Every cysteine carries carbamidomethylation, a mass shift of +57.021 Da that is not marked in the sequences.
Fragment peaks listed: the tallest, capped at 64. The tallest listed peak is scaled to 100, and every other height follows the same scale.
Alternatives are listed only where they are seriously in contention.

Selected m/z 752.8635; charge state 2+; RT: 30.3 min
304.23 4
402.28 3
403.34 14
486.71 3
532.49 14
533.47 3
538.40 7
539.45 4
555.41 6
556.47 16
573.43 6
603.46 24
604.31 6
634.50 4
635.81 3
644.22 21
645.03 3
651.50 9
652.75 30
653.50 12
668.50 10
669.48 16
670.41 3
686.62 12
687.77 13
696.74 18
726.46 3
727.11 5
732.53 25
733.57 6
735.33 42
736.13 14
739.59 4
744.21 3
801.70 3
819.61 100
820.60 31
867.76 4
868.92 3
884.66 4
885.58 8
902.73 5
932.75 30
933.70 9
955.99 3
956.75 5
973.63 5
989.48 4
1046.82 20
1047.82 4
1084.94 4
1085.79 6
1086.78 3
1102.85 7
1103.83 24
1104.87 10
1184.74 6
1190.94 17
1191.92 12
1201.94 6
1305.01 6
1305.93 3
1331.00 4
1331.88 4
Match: ISNSGNLSEAEVER
Confidence in the match: 0.99
Modified residues: none | Precursor error: -2.7 ppm | Bonds covered: 13 of 13 | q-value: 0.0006 | Protein match: Chaperone protein DnaK (dnaK, Q6MT06) | Precursor neutral mass: 1503.712 Da
Ions assigned: y2 304.23 | b4 402.28 | y3 403.34 | y4 532.49 | y4 iso1 533.47 | b6-H2O 555.41 | b6-NH3 556.47 | b6 573.43 | y5 603.46 | y5 iso1 604.31 | y12-H2O++ 644.22 | b7-H2O 668.50 | b7-NH3 669.48 | b7-NH3 iso1 670.41 | b7 686.62 | y13-H2O++ 687.77 | y13++ 696.74 | y6 732.53 | y6 iso1 733.57 | prec-H2O++ 744.21 | y7-H2O 801.70 | y7 819.61 | y7 iso1 820.60 | b9-H2O 884.66 | b9-NH3 885.58 | b9 902.73 | y8 932.75 | y8 iso1 933.70 | b10-NH3 956.75 | b10 973.63 | y9 1046.82 | y9 iso1 1047.82 | b11 1102.85 | y10 1103.83 | y10 iso1 1104.87 | b12-NH3 1184.74 | y11 1190.94 | y11 iso1 1191.92 | b12 1201.94 | y12 1305.01 | y12 iso1 1305.93 | b13 1331.00 | b13 iso1 1331.88

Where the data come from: Species listed for the study: Mycoplasmoides genitalium G37 and Mycoplasma mycoides subsp. capri str. GM12. Experimental condition: strain: JCVI-Syn3A; material: membrane-enriched cell fraction; genotype: synthetic minimal genome; medium: SP4 medium with 3 mg/mL maltose; time: stationary phase; extract: trypsin/Lys-C digest, C18 cleanup. The protein sample was treated with trypsin for digestion. Acquisition instrument: LTQ Orbitrap Velos Pro. Fragments were measured at unit resolution, so match them within 0.5 m/z.